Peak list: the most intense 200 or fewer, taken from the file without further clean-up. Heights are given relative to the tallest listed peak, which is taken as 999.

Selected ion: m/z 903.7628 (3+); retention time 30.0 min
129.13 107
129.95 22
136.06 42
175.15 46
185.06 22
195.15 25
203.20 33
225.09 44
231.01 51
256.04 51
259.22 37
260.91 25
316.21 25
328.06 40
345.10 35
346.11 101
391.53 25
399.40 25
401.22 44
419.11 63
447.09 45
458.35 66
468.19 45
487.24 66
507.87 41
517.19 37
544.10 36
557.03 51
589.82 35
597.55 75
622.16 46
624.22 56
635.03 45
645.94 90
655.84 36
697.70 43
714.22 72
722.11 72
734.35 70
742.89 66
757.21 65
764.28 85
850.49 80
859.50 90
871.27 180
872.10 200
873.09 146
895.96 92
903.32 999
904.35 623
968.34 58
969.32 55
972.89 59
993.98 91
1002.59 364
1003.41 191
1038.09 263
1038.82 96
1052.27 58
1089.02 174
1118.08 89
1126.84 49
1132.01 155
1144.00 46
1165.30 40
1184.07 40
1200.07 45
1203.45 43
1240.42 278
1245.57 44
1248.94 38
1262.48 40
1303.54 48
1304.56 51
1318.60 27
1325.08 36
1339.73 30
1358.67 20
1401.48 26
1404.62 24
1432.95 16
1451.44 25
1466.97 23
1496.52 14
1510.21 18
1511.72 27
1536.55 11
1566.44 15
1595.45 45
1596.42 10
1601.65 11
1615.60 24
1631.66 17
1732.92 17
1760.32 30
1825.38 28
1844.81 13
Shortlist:
1) TEDTSTAPSTSAEKADGIDIDTEAKR, 90%
PTMs: none; Elemental formula: C109H181N31O49; Monoisotopic mass: 2708.2624 Da; Error: +1.5 ppm; Share of listed intensity explained: 24%; Bonds covered: 9 of 25; Measured neutral mass: 2708.267 Da; Order taken from the database: P8-K14, A15-K25
Annotated peaks: 1002.59 [y19++], 1240.42 [y24++], 1038.09 [y20++], 1089.02 [y21++], 1132.01 [y22++], 346.11 [b3], 993.98 [y19-NH3++ or y19-H2O++], 419.11 [a4], 1304.56 [y25++], 231.01 [b2], 1303.54 [y12], 175.15 [y1], 447.09 [b4], 328.06 [b3-H2O], 203.20 [a2]

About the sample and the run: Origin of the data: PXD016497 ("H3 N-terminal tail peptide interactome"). Species of origin: Xenopus laevis. Sample conditions: material: egg extract; extract: biotinylated H3.3 N-terminal tail peptide pull-down, streptavidin beads. The peptides result from digestion with trypsin. Spectra were acquired by HCD fragmentation; the instrument was Orbitrap Fusion. Expect fragment mass errors of up to 0.5 m/z.